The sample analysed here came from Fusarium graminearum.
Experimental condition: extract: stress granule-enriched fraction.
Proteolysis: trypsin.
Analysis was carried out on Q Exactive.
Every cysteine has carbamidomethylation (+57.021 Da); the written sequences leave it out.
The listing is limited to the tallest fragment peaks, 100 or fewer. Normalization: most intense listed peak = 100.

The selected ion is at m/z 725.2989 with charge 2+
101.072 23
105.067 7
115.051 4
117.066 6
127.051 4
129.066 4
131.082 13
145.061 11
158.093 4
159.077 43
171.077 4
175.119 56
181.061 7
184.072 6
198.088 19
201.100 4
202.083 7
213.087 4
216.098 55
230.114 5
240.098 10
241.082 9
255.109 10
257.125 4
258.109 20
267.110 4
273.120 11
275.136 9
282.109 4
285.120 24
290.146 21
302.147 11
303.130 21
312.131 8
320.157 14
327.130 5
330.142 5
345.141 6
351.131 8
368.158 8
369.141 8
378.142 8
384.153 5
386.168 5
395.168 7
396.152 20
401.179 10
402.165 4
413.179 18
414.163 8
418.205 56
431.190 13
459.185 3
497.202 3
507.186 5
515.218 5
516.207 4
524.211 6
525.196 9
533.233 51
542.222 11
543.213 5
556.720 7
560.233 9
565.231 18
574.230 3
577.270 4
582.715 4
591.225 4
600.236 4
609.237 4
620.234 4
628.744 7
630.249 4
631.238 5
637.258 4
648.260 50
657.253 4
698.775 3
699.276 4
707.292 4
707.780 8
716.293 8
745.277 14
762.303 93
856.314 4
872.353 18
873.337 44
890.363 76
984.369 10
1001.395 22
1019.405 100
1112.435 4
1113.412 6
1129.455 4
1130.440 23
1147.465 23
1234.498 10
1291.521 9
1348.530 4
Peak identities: 175.119 -> y1 | 290.146 -> y2 | 418.205 -> y3 | 533.233 -> y4 | 648.260 -> y5 | 762.303 -> y6 | 890.363 -> y7 | 1019.405 -> y8 | 1147.465 -> y9 | 574.230 -> y9^2+ | 1234.498 -> y10 | 1291.521 -> y11 | 1348.530 -> y12 | 159.077 -> b2 | 216.098 -> b3 | 303.130 -> b4 | 431.190 -> b5 | 560.233 -> b6 | 158.093 -> y1-NH3 | 273.120 -> y2-NH3 | 401.179 -> y3-NH3 | 515.218 -> y4-H2O | 516.207 -> y4-NH3 | 630.249 -> y5-H2O | 631.238 -> y5-NH3 | 745.277 -> y6-NH3 | 872.353 -> y7-H2O | 873.337 -> y7-NH3 | 1001.395 -> y8-H2O | 1129.455 -> y9-H2O | 1130.440 -> y9-NH3 | 565.231 -> y9-H2O^2+ | 609.237 -> y10-NH3^2+ | 637.258 -> y11-H2O^2+ | 198.088 -> b3-H2O | 285.120 -> b4-H2O | 413.179 -> b5-H2O | 414.163 -> b5-NH3 | 542.222 -> b6-H2O | 131.082 -> a2 | 275.136 -> a4 | 716.293 -> precursor-H2O^2+ | 115.051 -> internal-GG | 117.066 -> internal-GS-CO | 127.051 -> internal-GS-H2O | 145.061 -> internal-GS | 184.072 -> internal-GGS-H2O | 202.083 -> internal-GGS | 230.114 -> internal-QE-CO | 240.098 -> internal-QE-H2O | 258.109 -> internal-QE | 327.130 -> internal-SQE-H2O | 330.142 -> internal-GGSQ | 345.141 -> internal-SQE | 368.158 -> internal-QEQ-H2O | 386.168 -> internal-QEQ | 402.165 -> internal-GSQE | 101.072 -> Q immonium
Proposed sequence: TGGSQEQNDDQDR
Confidence: 0.99
Alternatives: n/a
PTMs: none
Formula: C53H84N20O28
Calculated mass: 1448.5764 Da
Intensity explained: 81%
Backbone bonds with an ion: 12 of 12
Precursor neutral mass: 1448.583 Da